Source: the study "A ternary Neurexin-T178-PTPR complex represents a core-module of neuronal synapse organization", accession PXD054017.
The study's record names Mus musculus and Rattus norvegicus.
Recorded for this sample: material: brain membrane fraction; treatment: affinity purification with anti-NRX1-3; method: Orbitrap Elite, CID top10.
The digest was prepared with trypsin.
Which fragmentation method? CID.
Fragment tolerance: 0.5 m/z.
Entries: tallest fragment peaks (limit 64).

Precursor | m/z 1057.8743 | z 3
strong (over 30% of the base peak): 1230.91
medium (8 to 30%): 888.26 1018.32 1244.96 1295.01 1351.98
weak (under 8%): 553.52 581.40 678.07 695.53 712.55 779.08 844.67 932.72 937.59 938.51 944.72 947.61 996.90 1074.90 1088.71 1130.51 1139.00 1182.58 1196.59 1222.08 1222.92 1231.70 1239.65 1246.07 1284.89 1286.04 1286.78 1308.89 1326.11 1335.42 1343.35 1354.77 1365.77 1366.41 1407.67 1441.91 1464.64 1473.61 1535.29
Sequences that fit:
1. (+27.99)-LLSQNQPSQIFLSMSDNFRPVQPLNNR [0.50]
2. LLS(+27.99)QNQPSQIFLSMSDNFRPVQPLNNR [0.35]
Observed mass: 3170.601 Da
Annotation (top candidate):
ion	m/z
y11^2	678.07
y13^2	779.08
y15^2	888.26
y16^2	944.72
y17^2	1018.32
y18^2	1074.90
y20^2	1182.58
y21^2	1230.91
y22^2	1295.01
y23^2	1351.98